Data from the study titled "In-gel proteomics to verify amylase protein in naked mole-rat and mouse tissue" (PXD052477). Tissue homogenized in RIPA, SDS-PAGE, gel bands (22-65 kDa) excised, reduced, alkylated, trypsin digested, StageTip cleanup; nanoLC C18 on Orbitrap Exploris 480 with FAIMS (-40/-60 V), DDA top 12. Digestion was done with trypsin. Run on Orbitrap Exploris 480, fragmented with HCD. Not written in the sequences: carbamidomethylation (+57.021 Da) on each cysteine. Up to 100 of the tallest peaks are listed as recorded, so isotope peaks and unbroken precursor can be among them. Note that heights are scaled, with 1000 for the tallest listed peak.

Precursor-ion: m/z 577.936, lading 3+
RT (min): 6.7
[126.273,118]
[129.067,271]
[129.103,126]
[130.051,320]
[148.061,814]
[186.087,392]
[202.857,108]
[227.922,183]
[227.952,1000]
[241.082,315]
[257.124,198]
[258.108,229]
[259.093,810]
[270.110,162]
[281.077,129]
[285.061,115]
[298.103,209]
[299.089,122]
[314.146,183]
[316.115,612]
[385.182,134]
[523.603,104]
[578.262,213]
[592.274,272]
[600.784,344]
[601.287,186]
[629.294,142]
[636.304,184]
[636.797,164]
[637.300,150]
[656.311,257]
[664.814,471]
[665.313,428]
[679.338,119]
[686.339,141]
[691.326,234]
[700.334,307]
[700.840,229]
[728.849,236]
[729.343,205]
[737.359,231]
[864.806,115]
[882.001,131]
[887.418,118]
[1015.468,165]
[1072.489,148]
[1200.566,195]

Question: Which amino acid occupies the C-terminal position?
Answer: The residue is glutamate (E).

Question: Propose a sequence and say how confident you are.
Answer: KKGDDQSQQGGAAGAGQE (confidence 99%)

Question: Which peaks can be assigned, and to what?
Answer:
- 148.061: y1
- 129.103: b2(2+)
- 887.418: b8
- 1015.468: b9
- 1072.489: b10
- 1200.566: b12
- 600.784: b12(2+)
- 636.304: b13(2+)
- 664.814: b14(2+)
- 700.334: b15(2+)
- 728.849: b16(2+)
- 130.051: y1-H2O
- 258.108: y2-H2O
- 259.093: y2-NH3
- 316.115: y3-NH3
- 592.274: b12-NH3(2+)
- 691.326: b15-H2O(2+)
- 129.067: int. GA
- 186.087: int. QG
- 257.124: int. QQ
- 314.146: int. QQG
- 601.287: b12(2+)+i
- 665.313: b14(2+)+i
- 700.840: b15(2+)+i